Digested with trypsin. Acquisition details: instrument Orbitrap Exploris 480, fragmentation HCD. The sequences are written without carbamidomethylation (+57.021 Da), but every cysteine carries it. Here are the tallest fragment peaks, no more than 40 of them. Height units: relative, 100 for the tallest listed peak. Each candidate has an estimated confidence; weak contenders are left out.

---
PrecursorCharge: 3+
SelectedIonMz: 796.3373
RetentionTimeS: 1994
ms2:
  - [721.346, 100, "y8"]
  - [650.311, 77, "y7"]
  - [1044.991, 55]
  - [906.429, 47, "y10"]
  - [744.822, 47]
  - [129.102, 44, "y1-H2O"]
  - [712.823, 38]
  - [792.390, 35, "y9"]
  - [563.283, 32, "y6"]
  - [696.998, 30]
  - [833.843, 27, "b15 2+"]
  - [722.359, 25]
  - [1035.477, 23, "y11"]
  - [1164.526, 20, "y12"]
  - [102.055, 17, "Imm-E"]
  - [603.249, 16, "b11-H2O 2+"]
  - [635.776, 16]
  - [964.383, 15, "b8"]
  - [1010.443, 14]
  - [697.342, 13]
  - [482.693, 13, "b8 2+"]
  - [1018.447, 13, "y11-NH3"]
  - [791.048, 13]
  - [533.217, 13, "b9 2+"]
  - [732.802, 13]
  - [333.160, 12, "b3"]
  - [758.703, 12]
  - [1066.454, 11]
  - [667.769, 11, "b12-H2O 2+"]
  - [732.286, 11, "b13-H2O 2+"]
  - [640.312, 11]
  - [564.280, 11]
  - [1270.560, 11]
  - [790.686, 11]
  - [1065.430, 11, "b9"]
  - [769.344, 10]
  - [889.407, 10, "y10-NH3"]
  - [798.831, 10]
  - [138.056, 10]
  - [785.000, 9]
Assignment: M[Oxidation]GKPEEM[Oxidation]ETGTEENAASGSGNTK
Certainty: 90%
Not ruled out: none in contention
Modified residues: oxidation on M1 and oxidation on M7
Mass error: +0.0 ppm
Explained intensity: 60%
Bonds covered: 10 of 22
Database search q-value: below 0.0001
Protein: PspC domain-containing protein (DWX27_09600, A0A3E4KTH1)
Protein's organism: Bacteroides intestinalis